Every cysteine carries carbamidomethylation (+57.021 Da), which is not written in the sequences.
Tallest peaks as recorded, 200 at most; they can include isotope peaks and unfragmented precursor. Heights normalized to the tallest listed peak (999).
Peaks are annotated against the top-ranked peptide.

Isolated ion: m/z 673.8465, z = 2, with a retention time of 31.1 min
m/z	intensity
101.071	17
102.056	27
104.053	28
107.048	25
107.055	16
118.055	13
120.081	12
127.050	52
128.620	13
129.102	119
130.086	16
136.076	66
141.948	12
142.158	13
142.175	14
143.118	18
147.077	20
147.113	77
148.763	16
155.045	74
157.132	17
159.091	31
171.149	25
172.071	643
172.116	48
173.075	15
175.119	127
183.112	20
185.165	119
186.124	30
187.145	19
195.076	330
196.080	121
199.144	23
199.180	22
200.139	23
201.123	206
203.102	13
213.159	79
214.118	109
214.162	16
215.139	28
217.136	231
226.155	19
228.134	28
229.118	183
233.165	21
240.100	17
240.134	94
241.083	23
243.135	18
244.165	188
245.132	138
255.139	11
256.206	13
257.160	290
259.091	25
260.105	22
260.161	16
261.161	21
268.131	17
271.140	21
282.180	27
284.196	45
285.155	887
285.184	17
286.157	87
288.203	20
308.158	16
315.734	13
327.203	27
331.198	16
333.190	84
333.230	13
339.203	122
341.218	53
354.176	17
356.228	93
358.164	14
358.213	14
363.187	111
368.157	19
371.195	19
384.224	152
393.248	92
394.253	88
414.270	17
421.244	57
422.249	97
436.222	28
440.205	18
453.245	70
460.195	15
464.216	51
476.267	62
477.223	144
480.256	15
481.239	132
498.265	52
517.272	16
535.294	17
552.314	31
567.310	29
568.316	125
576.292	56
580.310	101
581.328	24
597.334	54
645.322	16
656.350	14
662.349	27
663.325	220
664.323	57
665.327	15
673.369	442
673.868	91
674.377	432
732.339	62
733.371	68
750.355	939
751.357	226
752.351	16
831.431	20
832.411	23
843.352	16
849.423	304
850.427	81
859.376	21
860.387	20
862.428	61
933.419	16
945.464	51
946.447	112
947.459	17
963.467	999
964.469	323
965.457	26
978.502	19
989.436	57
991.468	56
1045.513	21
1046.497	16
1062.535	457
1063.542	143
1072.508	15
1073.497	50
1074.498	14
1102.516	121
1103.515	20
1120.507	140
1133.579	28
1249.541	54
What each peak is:
175.119,y1
477.223,y4
576.292,y5
663.325,y6
750.355,y7
849.423,y8
963.467,y9
1062.535,y10
172.071,b2
285.155,b3
384.224,b4
498.265,b5
597.334,b6
460.195,y4-NH3
732.339,y7-H2O
945.464,y9-H2O
946.447,y9-NH3
1045.513,y10-NH3
155.045,b2-NH3
268.131,b3-NH3
480.256,b5-H2O
481.239,b5-NH3
580.310,b6-NH3
257.160,a3
356.228,a4
185.165,int IV-CO
186.124,int VN-CO
200.139,int NI-CO
213.159,int IV
214.118,int VN
228.134,int NI
271.140,int VNG
327.203,int NIV
104.053,immonium M
173.075,b2 iso1
214.162,int IV iso1
286.157,b3 iso1
664.323,y6 iso1
665.327,y6 iso2
751.357,y7 iso1
850.427,y8 iso1
964.469,y9 iso1
1063.542,y10 iso1
Top hit: GNIVNVSSVNGMR
How sure: confident
Molecular formula: C54H95N19O19S
Intensity explained: 56%
Bonds covered: 9 of 12
Likely also present: VEEEEAWISEK (2+, m/z 674.82): y1 147.113, b2 229.118, y3 363.187, y4 476.267, y5 662.349, y7 862.428, y8 991.468, y9 1120.507

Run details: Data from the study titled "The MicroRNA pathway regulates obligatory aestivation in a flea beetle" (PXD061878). Sample from Psylliodes chrysocephalus. Sample details: material: whole body, adult females (pool of 4). Cleaved with trypsin. Tandem mass spectra were obtained on Q Exactive by means of HCD fragmentation.